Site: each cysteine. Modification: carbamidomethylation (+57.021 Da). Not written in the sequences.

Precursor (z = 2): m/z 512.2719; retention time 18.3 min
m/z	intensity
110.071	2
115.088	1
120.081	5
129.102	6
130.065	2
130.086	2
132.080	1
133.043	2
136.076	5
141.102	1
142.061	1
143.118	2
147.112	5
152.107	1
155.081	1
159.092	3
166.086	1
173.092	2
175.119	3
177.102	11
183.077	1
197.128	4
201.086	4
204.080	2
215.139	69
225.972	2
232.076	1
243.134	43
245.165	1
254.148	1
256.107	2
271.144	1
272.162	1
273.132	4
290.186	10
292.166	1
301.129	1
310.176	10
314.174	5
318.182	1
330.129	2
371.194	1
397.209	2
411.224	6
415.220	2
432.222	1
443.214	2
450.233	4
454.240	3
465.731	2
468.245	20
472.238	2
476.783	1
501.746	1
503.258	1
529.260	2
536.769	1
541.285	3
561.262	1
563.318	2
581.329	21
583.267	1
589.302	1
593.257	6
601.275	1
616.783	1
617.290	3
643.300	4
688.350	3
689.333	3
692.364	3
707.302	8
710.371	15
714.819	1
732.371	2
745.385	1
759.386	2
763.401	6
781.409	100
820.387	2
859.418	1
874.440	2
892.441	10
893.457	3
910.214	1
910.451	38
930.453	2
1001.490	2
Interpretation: LEAEIGTYK, almost certain, 99%
Calculated monoisotopic mass: 1022.5284 Da
Precursor error: +0.8 ppm
Cleavages seen: 8 of 8
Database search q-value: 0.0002
Neutral mass: 1022.529 Da
Order not shown by the fragments: none
Matched peaks:
y1 147.112
y2 310.176
y3 411.224
y4 468.245
y5 581.329
y6 710.371
y7 781.409
y8 910.451
b2 243.134
b3 314.174
b4 443.214
y1-H2O 129.102
y1-NH3 130.086
y2-H2O 292.166
y4-H2O 450.233
y5-H2O 563.318
y6-H2O 692.364
y7-H2O 763.401
y8-H2O 892.441
b8-H2O 859.418
a2 215.139
a4 415.220
internal EA-CO 173.092
internal EA-H2O 183.077
internal EA 201.086
internal IGT-H2O 254.148
internal IGT 272.162
internal EAE 330.129
internal AEIG 371.194
immonium Y 136.076

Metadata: The sample comes from Scophthalmus maximus. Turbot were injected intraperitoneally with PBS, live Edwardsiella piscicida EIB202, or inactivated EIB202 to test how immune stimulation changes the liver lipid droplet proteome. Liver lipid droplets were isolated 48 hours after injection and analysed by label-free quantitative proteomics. Sample conditions: material: liver lipid droplets; time: 48 hours post-injection; treatment: PBS injection (control). Digestion: trypsin. Precursors were fragmented using HCD; instrument: Q Exactive HF.